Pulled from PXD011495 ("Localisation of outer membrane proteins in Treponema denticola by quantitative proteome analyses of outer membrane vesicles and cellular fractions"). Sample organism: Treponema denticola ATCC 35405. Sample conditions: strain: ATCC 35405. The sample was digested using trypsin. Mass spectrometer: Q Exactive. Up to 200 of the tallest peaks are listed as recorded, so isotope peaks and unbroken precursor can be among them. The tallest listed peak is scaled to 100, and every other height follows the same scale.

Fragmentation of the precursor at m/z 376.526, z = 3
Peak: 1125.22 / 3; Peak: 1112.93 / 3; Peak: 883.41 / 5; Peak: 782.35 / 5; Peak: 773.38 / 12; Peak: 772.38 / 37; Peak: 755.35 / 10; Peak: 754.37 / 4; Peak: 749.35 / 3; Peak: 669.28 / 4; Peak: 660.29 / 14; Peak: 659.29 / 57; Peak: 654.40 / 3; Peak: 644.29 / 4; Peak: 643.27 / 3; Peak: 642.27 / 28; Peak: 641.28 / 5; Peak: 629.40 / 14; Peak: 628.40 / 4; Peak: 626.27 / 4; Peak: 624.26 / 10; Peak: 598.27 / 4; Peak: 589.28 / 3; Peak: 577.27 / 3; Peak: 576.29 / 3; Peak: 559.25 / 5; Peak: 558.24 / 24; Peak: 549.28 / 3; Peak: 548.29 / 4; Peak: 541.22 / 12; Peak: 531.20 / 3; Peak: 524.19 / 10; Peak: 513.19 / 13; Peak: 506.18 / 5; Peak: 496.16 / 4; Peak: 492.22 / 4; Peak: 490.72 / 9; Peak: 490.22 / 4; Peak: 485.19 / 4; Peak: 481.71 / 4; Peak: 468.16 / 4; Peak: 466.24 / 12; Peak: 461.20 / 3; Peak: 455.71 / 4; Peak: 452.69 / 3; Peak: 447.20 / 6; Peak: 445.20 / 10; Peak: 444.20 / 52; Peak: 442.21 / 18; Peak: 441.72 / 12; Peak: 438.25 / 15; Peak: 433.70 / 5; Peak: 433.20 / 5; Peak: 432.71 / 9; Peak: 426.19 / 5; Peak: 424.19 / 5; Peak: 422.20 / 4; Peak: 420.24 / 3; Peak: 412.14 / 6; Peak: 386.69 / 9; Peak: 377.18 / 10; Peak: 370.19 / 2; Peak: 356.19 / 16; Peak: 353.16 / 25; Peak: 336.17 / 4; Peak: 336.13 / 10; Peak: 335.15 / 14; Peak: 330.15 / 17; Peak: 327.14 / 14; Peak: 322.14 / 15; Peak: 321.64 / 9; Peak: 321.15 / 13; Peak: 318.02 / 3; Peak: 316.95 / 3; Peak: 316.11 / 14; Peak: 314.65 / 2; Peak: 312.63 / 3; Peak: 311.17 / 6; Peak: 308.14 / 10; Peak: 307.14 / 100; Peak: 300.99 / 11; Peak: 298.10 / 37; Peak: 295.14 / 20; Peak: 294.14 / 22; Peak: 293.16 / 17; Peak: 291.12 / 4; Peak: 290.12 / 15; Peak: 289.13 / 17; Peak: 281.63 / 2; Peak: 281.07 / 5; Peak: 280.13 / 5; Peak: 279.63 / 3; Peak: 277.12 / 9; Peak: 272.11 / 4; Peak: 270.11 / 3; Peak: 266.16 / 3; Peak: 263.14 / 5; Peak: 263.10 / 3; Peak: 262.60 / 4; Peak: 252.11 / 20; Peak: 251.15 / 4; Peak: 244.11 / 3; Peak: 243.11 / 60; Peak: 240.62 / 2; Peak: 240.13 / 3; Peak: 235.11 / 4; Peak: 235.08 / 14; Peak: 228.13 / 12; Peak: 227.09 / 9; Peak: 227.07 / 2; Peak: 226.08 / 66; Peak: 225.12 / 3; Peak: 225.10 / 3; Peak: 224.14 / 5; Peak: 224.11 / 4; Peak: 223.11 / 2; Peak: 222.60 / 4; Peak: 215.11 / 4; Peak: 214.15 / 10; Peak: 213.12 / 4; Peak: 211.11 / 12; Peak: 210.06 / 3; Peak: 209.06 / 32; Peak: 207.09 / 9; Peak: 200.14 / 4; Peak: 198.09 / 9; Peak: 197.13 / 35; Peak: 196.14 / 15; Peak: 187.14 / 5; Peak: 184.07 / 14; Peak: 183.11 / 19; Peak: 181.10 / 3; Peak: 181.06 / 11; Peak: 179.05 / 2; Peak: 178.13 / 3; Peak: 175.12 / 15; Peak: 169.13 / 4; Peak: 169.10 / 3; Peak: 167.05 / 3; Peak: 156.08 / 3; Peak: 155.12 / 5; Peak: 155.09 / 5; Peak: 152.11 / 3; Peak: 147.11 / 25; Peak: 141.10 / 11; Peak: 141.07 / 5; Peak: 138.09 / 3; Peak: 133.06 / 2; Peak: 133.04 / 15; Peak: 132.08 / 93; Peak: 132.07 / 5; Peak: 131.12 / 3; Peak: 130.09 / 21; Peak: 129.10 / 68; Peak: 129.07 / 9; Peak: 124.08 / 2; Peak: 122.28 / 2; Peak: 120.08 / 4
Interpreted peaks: 147.11 y1; 307.14 y2; 444.20 y3; 222.60 y3^2; 558.24 y4; 279.63 y4^2; 659.29 y5; 330.15 y5^2; 772.38 y6; 386.69 y6^2; 228.13 b2; 356.19 b3; 129.10 y1-18; 130.09 y1-17; 289.13 y2-18; 290.12 y2-17; 426.19 y3-18; 541.22 y4-17; 641.28 y5-18; 642.27 y5-17; 321.64 y5-17^2; 754.37 y6-18; 755.35 y6-17; 883.41 y7-17; 441.72 y7-18^2; 442.21 y7-17^2; 211.11 b2-17; 200.14 a2; 335.15 internal TNH-18; 353.16 internal TNH; 412.14 internal NHC[+57.0215]; 466.24 internal LTNH; 513.19 internal TNHC[+57.0215]; 133.04 imm C(cam); 291.12 y2-17 isotope; 308.14 y2 isotope; 445.20 y3 isotope; 643.27 y5-17 isotope; 660.29 y5 isotope; 773.38 y6 isotope
Suggested sequence: INQLTNHC[+57.0215]K
Est. probability: 0.99
Modifications: carbamidomethylation on C8; Intensity explained: 42%; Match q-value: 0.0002; Protein: Small ribosomal subunit protein uS15 (rpsO, Q73NW2); Residues: 36-44; Species: Treponema denticola